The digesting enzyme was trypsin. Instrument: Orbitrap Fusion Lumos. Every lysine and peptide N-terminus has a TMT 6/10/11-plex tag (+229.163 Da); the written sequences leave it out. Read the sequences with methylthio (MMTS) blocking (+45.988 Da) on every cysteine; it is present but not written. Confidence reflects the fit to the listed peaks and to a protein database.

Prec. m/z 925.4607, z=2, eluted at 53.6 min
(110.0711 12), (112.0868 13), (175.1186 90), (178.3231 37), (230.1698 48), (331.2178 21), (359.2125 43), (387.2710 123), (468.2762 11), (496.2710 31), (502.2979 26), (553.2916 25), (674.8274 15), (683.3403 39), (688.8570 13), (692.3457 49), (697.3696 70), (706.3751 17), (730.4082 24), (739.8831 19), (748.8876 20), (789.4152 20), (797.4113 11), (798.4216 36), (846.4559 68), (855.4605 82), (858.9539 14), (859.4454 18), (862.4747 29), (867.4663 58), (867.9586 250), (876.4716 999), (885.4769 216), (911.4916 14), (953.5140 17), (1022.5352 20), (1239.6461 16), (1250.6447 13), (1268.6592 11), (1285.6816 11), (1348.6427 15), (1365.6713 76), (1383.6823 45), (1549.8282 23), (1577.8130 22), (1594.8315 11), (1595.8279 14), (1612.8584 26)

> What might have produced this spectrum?
EHGPFRS(ph)VEDLVR (99%)

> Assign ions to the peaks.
[(876.4716, "parent-H3PO4++"), (387.2710, "y3"), (175.1186, "y1"), (1365.6713, "b10-H3PO4"), (697.3696, "y12-H3PO4++"), (230.1698, "tag ion"), (359.2125, "b1"), (683.3403, "b10-H3PO4++"), (496.2710, "b2"), (502.2979, "y4"), (553.2916, "b3"), (730.4082, "y6"), (1577.8130, "b12-H3PO4"), (331.2178, "a1"), (789.4152, "b12-H3PO4++"), (1022.5352, "b7-H3PO4"), (739.8831, "b11-H3PO4++"), (953.5140, "b6"), (1250.6447, "b9-H3PO4"), (112.0868, "immonium R-NH3"), (110.0711, "immonium H"), (797.4113, "b5"), (468.2762, "a2")]

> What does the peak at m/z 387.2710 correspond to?
That peak, m/z 387.2710, is y3: the last 3 residues (LVR), charge 1+.

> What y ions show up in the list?
y1, y3, y4 and y6.

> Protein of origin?
Endonuclease/exonuclease/phosphatase family domain-containing protein 1 (Eepd1, Q3TGW2), residues 167 to 179.